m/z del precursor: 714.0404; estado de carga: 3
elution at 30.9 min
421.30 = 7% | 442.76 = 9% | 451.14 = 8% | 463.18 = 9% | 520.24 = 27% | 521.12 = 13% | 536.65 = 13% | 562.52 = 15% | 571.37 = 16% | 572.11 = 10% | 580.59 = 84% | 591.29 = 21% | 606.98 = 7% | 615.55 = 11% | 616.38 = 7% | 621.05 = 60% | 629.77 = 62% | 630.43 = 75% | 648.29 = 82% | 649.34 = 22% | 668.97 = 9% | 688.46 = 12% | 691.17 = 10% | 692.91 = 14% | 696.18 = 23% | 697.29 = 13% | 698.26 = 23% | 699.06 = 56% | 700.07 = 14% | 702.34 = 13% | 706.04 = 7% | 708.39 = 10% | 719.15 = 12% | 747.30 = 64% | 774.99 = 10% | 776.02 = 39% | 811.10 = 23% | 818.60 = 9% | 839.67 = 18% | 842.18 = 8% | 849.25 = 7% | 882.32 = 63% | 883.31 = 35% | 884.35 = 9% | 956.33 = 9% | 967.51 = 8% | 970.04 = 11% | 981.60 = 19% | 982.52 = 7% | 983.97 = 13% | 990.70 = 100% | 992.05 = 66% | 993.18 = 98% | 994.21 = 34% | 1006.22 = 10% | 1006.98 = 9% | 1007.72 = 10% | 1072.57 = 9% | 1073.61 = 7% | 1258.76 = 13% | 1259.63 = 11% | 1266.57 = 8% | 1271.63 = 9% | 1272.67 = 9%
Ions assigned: {"463.18": "y5", "520.24": "y6 +G", "591.29": "y7 +A", "648.29": "y8 +G", "882.32": "y10 +YA", "981.60": "y11 +V", "1072.57": "b8", "580.59": "b9++ +S", "1258.76": "b10 +V", "629.77": "b10++", "747.30": "b12++ +YA", "811.10": "b14++ +GA", "839.67": "b15++ +G", "983.97": "b19++", "621.05": "b10-H2O++", "702.34": "y9-NH3 or b11-H2O++", "883.31": "y10 13C", "982.52": "y11 13C", "1073.61": "b8 13C", "1259.63": "b10 13C"}
Assignment: [TMTpro]-VRPAS[Formyl]SAASVYAGAGGSGSR
Match probability: 0.45
Other candidates: [TMTpro]-VRPASS[Formyl]AASVYAGAGGSGSR - 0.15

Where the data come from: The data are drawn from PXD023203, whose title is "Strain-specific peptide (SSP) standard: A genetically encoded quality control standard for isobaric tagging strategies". The sample material stems from Mus musculus. Sample details: material: liver; mixed channels: liver from 8 mouse strains (129S1/SvImJ, A/J, C57BL/6J, CAST/EiJ, NOD/ShiLtJ, NZO/HlLtJ, PWK/PhJ, WSB/EiJ). Proteins were proteolysed with trypsin. Note that the data were acquired on Orbitrap Eclipse with CID fragmentation. Expect fragment mass errors of up to 0.5 m/z.